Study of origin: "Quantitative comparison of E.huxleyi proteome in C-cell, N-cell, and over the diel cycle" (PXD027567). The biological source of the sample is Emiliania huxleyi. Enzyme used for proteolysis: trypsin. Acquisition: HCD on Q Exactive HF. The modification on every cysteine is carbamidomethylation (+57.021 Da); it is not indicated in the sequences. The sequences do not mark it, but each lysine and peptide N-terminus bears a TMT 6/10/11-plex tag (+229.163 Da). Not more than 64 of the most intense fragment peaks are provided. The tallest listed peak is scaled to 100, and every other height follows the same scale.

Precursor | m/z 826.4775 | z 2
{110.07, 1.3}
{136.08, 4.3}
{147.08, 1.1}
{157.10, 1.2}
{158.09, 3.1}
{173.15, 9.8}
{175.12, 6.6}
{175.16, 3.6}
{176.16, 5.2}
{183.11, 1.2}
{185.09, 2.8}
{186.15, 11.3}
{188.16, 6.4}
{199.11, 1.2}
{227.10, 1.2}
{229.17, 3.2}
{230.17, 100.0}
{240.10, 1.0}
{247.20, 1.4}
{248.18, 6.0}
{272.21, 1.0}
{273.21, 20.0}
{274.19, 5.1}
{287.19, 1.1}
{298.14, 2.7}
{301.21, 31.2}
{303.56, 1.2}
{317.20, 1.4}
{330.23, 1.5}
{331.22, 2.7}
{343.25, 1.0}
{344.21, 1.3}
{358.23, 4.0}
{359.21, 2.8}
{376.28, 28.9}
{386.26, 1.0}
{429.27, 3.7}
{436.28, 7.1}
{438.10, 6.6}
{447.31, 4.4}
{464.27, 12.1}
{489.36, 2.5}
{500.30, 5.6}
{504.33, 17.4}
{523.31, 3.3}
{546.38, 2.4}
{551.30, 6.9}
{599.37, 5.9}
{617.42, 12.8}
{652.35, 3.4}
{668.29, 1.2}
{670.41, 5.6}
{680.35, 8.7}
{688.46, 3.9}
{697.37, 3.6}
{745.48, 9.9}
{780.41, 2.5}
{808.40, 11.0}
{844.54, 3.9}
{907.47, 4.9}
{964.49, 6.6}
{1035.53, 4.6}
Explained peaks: 376.28 y1 +K, 447.31 y2 +A, 504.33 y3 +G, 617.42 y4 +L, 688.46 y5 +A, 745.48 y6 +G, 844.54 y7 +V, 301.21 b1 +A, 464.27 b2 +Y, 551.30 b3 +S, 680.35 b4 +E, 808.40 b5 +Q, 907.47 b6 +V, 964.49 b7 +G, 1035.53 b8 +A, 273.21 a1, 436.28 a2, 523.31 a3, 652.35 a4, 780.41 a5, 157.10 VG internal, 136.08 immonium Y, 230.17 cleaved tag
Proposed peptide: AYSEQVGALGAK [0.99]
Modified residues: only the fixed ones
Elemental formula: C68[13C]8H124N16[15N]2O22
Theoretical neutral mass: 1650.9347 Da
Error: +3.5 ppm
Matched intensity: 70%
Cleavages seen: 11 of 11
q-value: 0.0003
Protein match: NAD-dependent epimerase/dehydratase domain-containing protein (EMIHUDRAFT_108568, R1DY53)
Precursor neutral mass: 1650.940 Da
Order not shown by the fragments: none